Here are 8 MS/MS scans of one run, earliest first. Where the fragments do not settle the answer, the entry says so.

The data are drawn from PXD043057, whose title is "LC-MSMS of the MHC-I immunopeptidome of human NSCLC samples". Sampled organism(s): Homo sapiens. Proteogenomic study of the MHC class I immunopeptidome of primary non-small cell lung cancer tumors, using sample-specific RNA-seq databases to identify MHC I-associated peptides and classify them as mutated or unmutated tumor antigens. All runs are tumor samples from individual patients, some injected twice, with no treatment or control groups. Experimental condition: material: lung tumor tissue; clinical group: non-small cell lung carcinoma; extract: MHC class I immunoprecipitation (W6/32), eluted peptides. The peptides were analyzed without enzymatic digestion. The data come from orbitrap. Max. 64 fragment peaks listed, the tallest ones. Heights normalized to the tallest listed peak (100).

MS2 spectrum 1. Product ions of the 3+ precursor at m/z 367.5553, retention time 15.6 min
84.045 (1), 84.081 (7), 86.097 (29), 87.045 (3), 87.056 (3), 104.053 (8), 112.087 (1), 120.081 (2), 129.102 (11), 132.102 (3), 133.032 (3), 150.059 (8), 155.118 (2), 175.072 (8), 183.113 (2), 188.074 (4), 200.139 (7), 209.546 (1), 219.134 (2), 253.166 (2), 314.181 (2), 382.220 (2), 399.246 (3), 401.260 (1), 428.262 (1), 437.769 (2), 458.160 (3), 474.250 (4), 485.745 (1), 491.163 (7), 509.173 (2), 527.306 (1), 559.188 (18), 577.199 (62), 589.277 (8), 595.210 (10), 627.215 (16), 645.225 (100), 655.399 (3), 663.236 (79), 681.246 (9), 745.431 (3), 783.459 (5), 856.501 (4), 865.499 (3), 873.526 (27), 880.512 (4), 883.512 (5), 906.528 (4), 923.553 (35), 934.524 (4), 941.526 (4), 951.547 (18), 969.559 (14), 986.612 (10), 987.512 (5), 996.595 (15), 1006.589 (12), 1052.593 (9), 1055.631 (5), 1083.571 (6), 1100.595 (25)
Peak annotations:
132.102 y1+
219.134 y2+
745.431 y6+
873.526 y7+
986.612 y8+
969.559 b8+
856.501 y7-NH3+
428.262 y7-H2O++
865.499 b7-NH3+
951.547 b8-H2O+
87.056 a1+
200.139 a2+
84.045 immonium Q-NH3
84.081 immonium K-NH3
86.097 immonium L/I
112.087 immonium R-NH3
Best candidate: NLKNRQKSL
How sure: high
Precursor mass error: -1.9 ppm; Explained intensity: 20%; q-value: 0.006; Taxon: Homo sapiens; Residues whose order the peaks leave open: N4-K7
Probably mixed in: IRNKDRPAM [z=3] - y1+ 150.059, y4+ 474.250, y5+ 589.277, b6+ 783.459, b7+ 880.512, y8+ 987.512

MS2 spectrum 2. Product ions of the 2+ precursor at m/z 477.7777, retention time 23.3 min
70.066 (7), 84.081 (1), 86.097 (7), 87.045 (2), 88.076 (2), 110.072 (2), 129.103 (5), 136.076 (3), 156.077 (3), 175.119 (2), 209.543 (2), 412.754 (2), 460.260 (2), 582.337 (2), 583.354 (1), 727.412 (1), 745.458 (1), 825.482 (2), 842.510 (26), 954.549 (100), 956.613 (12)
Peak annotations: none
Best candidate: unknown

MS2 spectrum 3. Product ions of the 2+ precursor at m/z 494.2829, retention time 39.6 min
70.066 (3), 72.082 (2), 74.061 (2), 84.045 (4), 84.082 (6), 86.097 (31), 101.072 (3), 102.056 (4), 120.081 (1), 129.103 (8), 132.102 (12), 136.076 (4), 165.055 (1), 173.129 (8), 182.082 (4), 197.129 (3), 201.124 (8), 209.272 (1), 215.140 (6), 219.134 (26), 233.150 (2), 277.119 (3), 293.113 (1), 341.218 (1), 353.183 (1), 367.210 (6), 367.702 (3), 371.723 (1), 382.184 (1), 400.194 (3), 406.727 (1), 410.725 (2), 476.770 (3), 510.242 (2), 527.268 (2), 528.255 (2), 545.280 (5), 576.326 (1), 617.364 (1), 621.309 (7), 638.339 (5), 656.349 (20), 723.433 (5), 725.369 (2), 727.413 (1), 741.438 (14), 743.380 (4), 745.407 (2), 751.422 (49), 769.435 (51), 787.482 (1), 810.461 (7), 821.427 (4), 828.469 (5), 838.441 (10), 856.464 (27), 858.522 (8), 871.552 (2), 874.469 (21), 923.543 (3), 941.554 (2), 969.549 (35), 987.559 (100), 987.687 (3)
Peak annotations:
132.102 y1+
219.134 y2+
858.522 y7+
400.194 b3+
528.255 b4+
656.349 b5+
769.435 b6+
856.464 b7+
201.124 y2-H2O+
382.184 b3-H2O+
510.242 b4-H2O+
638.339 b5-H2O+
751.422 b6-H2O+
102.056 a1+
741.438 a6+
828.469 a7+
987.559 precursor+
84.045 immonium E-H2O
84.082 immonium K-NH3
86.097 immonium L/I
101.072 immonium Q
Best candidate: ENRQKLSL
How sure: high
Precursor mass error: +0.4 ppm; Explained intensity: 67%; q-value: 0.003; Taxon: Homo sapiens; Residues whose order the peaks leave open: N2-R3

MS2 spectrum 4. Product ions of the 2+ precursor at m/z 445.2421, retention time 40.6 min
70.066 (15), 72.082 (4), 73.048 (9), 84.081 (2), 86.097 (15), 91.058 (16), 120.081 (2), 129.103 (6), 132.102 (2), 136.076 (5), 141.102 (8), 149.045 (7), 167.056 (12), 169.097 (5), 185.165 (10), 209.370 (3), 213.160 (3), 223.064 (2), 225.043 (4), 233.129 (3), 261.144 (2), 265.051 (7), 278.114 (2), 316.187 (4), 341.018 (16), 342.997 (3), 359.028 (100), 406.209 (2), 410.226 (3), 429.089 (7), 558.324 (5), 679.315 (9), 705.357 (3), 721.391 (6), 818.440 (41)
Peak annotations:
132.102 y1+
316.187 y3+
558.324 y5+
721.391 y6+
818.440 y7+
169.097 b2+
141.102 a2+
406.209 internal YNK
70.066 immonium P
84.081 immonium K-NH3
86.097 immonium L/I
136.076 immonium Y
Best candidate: APYNKPSL
How sure: high
Precursor mass error: -1.0 ppm; Explained intensity: 32%; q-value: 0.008; Taxon: Homo sapiens; Residues whose order the peaks leave open: N4-K5, P6-S7

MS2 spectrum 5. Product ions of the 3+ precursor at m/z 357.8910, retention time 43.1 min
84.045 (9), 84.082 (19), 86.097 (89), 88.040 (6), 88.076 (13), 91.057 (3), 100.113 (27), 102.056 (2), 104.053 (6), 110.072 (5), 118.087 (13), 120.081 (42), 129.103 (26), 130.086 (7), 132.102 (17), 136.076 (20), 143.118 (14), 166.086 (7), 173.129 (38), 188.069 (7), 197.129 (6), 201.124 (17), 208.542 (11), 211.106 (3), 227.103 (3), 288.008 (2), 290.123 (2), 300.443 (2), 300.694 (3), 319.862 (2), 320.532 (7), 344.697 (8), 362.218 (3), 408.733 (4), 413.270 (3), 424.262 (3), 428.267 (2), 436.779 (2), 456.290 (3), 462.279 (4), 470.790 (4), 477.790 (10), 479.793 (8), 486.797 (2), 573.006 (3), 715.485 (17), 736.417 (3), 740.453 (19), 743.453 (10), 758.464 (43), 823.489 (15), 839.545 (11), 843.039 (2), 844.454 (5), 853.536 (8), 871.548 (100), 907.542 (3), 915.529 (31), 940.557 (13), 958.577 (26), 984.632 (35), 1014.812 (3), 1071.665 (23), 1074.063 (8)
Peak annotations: none
Best candidate: no reliable match

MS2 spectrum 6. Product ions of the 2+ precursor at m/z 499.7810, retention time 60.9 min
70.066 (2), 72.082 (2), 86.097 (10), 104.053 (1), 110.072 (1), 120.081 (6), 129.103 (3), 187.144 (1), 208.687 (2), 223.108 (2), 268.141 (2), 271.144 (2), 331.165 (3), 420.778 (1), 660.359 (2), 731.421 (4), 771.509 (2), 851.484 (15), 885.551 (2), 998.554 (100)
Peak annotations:
223.108 y2+
731.421 y7+
268.141 b2+
660.359 b6-NH3+
998.554 precursor+
70.066 immonium P
72.082 immonium V
120.081 immonium F
Best candidate: [Gln->pyro-Glu]-QRGPVRVGF
How sure: high
Precursor mass error: +1.7 ppm; Explained intensity: 73%; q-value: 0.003; Taxon: Homo sapiens; Residues whose order the peaks leave open: Q1-R2, G3-V7, G8-F9

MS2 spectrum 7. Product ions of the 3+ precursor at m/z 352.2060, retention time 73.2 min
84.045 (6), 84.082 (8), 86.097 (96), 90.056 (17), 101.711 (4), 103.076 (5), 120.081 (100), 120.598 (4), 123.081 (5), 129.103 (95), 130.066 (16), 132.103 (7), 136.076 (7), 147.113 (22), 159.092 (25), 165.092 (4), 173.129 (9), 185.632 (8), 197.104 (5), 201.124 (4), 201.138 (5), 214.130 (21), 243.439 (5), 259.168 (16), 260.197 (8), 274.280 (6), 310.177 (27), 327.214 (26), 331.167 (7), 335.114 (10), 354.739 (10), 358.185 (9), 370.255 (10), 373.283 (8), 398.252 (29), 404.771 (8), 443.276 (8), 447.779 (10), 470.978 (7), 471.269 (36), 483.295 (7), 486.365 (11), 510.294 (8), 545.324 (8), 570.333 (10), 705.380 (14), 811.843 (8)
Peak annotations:
310.177 y2+
510.294 y4+
214.130 b2+
327.214 b3+
398.252 b4+
545.324 b5+
197.104 b2-NH3+
370.255 a4+
173.129 internal SL-CO
201.124 internal SL
84.082 immonium K-NH3
86.097 immonium L/I
120.081 immonium F
136.076 immonium Y
Best candidate: GRIAFSLKY
How sure: high
Precursor mass error: -0.9 ppm; Explained intensity: 46%; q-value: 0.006; Taxon: Homo sapiens; Residues whose order the peaks leave open: G1-R2, S6-L7, K8-Y9

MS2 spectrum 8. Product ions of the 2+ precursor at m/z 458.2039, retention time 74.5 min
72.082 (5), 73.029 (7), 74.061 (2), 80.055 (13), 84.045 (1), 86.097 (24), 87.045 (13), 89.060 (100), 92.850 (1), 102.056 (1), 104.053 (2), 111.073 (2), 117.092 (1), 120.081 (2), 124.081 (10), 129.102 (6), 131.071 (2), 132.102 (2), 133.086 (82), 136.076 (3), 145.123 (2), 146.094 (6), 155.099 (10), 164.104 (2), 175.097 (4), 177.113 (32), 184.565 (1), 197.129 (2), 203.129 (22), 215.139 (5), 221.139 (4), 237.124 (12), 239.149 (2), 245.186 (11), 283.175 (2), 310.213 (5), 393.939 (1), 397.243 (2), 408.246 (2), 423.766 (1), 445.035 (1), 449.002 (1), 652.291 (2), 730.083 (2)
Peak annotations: none
Best candidate: no peptide assigned